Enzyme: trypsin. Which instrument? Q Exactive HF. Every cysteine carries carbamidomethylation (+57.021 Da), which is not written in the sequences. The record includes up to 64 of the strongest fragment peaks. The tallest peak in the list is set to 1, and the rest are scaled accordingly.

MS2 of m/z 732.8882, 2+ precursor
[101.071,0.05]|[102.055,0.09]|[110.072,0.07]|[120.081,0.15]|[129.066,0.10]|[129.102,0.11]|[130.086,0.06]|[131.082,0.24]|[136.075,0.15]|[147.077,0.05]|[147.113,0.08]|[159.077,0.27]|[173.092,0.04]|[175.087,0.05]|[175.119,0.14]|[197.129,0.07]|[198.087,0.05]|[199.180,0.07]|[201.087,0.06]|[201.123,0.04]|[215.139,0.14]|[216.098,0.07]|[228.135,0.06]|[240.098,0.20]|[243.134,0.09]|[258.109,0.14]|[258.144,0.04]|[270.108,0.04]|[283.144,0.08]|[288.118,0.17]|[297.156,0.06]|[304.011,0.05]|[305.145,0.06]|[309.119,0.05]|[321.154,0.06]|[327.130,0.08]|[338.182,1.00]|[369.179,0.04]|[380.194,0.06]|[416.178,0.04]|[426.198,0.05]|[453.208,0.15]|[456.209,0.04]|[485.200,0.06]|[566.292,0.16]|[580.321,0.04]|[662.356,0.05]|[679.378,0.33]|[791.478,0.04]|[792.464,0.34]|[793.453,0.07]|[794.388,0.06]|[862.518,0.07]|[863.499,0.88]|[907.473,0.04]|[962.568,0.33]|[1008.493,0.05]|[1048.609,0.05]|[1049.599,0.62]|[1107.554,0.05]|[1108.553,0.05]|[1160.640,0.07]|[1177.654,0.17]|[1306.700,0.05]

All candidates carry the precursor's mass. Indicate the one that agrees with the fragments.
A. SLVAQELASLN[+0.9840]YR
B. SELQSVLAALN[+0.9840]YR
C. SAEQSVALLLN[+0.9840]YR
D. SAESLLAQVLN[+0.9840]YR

C: SAEQSVALLLN[+0.9840]YR. The counts of b and y ions that match are 5 for A, 4 for B, 14 for C and 8 for D.

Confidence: 99%
Fragment assignments: {"immonium Q": 101.071, "immonium E": 102.055, "a2": 131.082, "immonium Y": 136.075, "b2": 159.077, "int. AE-28": 173.092, "y1": 175.119, "int. QS-18": 198.087, "int. AE": 201.087, "int. QS": 216.098, "int. EQ-18": 240.098, "int. EQ": 258.109, "int. SVA": 258.144, "b3-18": 270.108, "b3": 288.118, "y2-17": 321.154, "y2": 338.182, "b4": 416.178, "y3": 453.208, "b5-18": 485.200, "y4": 566.292, "y5-17": 662.356, "y5": 679.378, "y6": 792.464, "y7": 863.499, "y8": 962.568, "y9": 1049.599, "y10-17": 1160.640, "y10": 1177.654, "y11": 1306.700}